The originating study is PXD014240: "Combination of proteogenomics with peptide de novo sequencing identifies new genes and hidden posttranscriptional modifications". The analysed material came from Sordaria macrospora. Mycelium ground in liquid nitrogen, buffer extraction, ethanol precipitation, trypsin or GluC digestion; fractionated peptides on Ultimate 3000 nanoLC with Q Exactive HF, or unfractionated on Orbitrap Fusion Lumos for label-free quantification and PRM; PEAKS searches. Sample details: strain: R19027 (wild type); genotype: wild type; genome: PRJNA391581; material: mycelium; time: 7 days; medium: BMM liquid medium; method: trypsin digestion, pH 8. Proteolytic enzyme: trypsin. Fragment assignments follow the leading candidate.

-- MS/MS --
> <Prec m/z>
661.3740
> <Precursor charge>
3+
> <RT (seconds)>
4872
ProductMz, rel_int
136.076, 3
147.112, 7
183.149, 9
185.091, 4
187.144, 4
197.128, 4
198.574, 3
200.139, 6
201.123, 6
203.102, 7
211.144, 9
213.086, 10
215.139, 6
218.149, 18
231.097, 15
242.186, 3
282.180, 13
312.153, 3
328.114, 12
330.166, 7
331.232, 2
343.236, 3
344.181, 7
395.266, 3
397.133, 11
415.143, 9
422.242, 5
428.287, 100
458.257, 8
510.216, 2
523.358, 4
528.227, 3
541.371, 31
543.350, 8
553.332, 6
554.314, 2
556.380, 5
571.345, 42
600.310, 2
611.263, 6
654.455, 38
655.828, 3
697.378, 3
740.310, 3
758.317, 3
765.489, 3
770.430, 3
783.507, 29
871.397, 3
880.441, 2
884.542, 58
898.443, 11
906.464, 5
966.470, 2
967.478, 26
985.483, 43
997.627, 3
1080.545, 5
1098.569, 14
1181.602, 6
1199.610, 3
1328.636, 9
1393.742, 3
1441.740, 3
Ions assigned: 147.112 is y1 | 218.149 is y2 | 331.232 is y3 | 428.287 is y4 | 541.371 is y5 | 654.455 is y6 | 884.542 is y8 | 997.627 is y9 | 242.186 is b2 | 343.236 is b3 | 458.257 is b4 | 571.345 is b5 | 898.443 is b8 | 985.483 is b9 | 1098.569 is b10 | 1199.610 is b11 | 600.310 is b11 2+ | 1441.740 is b13 | 200.139 is y2-H2O | 201.123 is y2-NH3 | 765.489 is y7-H2O | 1393.742 is y13-H2O | 697.378 is y13-H2O 2+ | 553.332 is b5-H2O | 554.314 is b5-NH3 | 880.441 is b8-H2O | 967.478 is b9-H2O | 1080.545 is b10-H2O | 1181.602 is b11-H2O | 655.828 is b12-H2O 2+ | 543.350 is a5 | 183.149 is int IP-CO | 185.091 is int PD-CO | 187.144 is int LT-CO | 197.128 is int LT-H2O | 203.102 is int TE-CO | 211.144 is int IP | 213.086 is int PD | 215.139 is int LT | 231.097 is int TE | 282.180 is int PIA | 312.153 is int LTD-H2O | 328.114 is int PDD | 330.166 is int LTD | 344.181 is int LTE | 395.266 is int LPIA | 415.143 is int PDDS | 528.227 is int PDDSL
First choice: KLTDIPDDSLTELLPIAK
Confidence: very strong, 99%
Other candidates: -
Precursor error: +0.9 ppm
Backbone bonds with an ion: 14 of 17
Protein match: Adenosine 5'-monophosphoramidase HNT1 (SMACR_05912, A0A8S9A0D2)
Protein positions: 65-82
Neutral mass: 1981.100 Da
Peptide ends: one end was not made by the enzyme
Stretches of unproven order: K1-L2, P6-D8